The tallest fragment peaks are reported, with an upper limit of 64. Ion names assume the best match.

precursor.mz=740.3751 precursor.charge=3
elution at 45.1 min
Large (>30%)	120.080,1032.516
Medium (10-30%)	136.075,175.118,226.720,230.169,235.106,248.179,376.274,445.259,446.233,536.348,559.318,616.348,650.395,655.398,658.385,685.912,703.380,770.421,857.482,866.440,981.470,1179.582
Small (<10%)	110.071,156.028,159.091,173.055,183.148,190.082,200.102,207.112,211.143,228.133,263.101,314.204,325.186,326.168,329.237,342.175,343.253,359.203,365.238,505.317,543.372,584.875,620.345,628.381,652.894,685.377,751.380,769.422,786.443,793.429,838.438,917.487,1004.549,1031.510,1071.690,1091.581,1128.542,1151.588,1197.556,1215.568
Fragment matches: y1 (175.118), y3 (359.203), y4 (446.233), y5 (559.318), y6 (658.385), y7 (786.443), y8 (857.482), y9 (1004.549), y10 (1091.581), b1 (343.253), b4 (616.348), b5 (703.380), b6 (866.440), b7 (981.470), b8 (1128.542), b9 (1215.568), y3-17 (342.175), y7-17 (769.422), b9-18 (1197.556), a6 (838.438), internal-AQ (200.102), internal-FS-28 (207.112), internal-QV (228.133), internal-FS (235.106), internal-N[Deamidated]F (263.101), immonium F (120.080), immonium Y (136.075), intact tag (230.169)
Sequences that fit:
- [TMT6plex]-LGTDSYN[Deamidated]FSFAQVLSPSR | very high
Calculated monoisotopic mass: 2218.1109 Da; Precursor mass error: -3.3 ppm; Bonds covered: 14 of 17; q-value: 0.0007; Measured neutral mass: 2218.103 Da

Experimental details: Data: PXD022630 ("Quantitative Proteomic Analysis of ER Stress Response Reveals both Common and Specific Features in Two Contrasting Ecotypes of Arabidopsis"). Sample from Arabidopsis thaliana. Recorded for this sample: material: whole seedlings. Proteins were cut into peptides with trypsin. Fragmentation by HCD; spectra measured on Q Exactive.